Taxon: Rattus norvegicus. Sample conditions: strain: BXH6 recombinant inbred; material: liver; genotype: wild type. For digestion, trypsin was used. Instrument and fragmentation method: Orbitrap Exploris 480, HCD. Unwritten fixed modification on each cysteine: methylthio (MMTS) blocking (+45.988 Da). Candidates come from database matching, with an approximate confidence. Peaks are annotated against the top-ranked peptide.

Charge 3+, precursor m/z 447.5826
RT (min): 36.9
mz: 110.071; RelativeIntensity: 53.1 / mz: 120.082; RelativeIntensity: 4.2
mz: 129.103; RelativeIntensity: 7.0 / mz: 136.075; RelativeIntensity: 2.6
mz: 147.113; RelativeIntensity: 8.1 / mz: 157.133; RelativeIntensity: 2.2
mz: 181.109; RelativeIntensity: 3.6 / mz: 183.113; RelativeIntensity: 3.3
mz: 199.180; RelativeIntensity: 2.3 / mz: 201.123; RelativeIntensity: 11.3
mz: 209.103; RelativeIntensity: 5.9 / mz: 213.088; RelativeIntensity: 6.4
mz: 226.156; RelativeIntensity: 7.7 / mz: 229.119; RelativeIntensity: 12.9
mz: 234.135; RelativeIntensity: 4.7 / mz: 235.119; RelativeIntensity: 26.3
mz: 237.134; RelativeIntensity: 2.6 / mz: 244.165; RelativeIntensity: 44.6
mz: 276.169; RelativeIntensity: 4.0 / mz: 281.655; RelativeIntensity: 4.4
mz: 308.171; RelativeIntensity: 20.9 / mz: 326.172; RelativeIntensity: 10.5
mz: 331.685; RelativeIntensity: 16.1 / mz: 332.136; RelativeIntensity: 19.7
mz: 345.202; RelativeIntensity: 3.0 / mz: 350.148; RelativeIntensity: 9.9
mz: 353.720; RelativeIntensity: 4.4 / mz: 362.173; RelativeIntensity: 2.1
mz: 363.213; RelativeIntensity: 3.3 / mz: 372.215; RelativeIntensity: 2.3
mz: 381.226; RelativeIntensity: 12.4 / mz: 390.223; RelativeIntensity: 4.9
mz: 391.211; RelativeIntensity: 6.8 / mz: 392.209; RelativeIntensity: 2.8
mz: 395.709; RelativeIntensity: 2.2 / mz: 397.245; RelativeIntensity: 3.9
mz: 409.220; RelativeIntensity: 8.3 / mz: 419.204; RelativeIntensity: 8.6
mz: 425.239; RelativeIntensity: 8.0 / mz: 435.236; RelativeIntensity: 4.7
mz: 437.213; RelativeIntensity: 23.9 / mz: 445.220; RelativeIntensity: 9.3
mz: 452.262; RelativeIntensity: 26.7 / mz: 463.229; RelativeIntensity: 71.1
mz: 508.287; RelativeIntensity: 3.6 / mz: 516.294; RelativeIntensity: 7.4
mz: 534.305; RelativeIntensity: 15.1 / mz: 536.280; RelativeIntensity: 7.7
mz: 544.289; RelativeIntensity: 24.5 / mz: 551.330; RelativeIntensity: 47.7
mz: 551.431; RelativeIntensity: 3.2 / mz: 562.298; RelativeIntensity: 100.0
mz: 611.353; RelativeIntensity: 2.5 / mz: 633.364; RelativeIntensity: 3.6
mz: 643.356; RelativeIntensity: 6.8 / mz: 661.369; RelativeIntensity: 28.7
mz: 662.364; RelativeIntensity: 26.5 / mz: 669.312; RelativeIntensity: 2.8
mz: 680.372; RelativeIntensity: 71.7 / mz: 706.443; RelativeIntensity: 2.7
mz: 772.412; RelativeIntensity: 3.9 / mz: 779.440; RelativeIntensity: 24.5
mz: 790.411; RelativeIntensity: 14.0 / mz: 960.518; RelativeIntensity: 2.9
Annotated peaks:
y1 +K	147.113
y2 +P	244.165
y3 +H	381.226
y4 +A	452.262
y5 +V	551.330
y5++	276.169
y6 +E	680.372
y7 +V	779.440
y7++	390.223
b2 +HP	235.119
b3 +D	350.148
b4 +L	463.229
b5 +V	562.298
b5++	281.655
b6 +V	661.369
b7 +E	790.411
b7++	395.709
b9 +VA	960.518
y1-H2O	129.103
y2-H2O	226.156
y3-H2O	363.213
y4-NH3	435.236
y5-NH3	534.305
y6-H2O	662.364
y6-H2O++	331.685
b3-H2O	332.136
b4-H2O	445.220
b5-H2O	544.289
b6-H2O	643.356
internal AH-CO	181.109
internal DL-CO	201.123
internal AH	209.103
internal PD	213.088
internal DL	229.119
internal VAH	308.171
internal PDL	326.172
internal PDLV	425.239
internal EVAH	437.213
imm H	110.071
Suggested sequence: HPDLVVEVAHPK
Conf.: firm
Monoisotopic mass: 1339.7248 Da; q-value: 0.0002; Precursor neutral mass: 1339.726 Da; Order not fixed by the main ion series: H1-P2